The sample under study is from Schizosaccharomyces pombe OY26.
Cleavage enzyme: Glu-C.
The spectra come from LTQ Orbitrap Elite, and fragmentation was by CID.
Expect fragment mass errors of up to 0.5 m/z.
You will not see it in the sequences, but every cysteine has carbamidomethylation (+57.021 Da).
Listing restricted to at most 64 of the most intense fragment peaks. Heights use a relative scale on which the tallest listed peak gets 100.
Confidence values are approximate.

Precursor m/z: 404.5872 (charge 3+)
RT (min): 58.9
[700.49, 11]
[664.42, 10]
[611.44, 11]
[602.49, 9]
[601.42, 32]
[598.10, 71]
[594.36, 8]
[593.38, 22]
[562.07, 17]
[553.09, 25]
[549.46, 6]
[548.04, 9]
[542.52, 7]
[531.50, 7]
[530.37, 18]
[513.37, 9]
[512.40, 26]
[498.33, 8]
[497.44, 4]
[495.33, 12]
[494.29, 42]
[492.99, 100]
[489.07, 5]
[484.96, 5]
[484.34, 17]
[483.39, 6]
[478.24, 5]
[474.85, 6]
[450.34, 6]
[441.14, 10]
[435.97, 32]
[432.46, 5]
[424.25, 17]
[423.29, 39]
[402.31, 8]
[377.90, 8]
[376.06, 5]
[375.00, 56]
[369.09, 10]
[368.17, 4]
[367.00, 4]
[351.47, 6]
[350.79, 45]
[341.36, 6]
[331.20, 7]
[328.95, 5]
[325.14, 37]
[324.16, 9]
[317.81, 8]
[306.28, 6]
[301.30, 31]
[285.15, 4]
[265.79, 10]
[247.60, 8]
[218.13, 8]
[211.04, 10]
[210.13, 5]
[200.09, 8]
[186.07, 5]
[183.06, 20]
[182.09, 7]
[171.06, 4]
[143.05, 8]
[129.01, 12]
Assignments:
* 218.13 = y2+
* 331.20 = y3+
* 402.31 = y4+
* 530.37 = y5+
* 265.79 = y5++
* 601.42 = y6+
* 301.30 = y6++
* 700.49 = y7+
* 350.79 = y7++
* 435.97 = y9++
* 492.99 = y10++
* 542.52 = y11++
* 611.44 = b6+
* 306.28 = b6++
* 562.07 = b11++
* 375.00 = b11+++
* 210.13 = b2-H2O+
* 324.16 = b3-H2O+
* 325.14 = b3-NH3+
* 423.29 = b4-H2O+
* 494.29 = b5-H2O+
* 593.38 = b6-H2O+
* 664.42 = b7-H2O+
* 553.09 = b11-H2O++
* 441.14 = b9++ or b4+
* 484.34 = a5+ or y10-NH3++
* 512.40 = y5-H2O+ or b5+
* 495.33 = b5-H2O+ isotope
* 531.50 = y5+ isotope
* 594.36 = b6-H2O+ isotope
* 602.49 = y6+ isotope
Candidates, best first:
1. QVNVAVAKALKA - 99%
Modified residues: none
Formula: C54H98N16O15
Bonds covered: 10 of 11
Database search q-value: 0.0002
Protein's organism: Schizosaccharomyces pombe
Neutral mass: 1210.740 Da
Order not fixed by the main ion series: V4-A5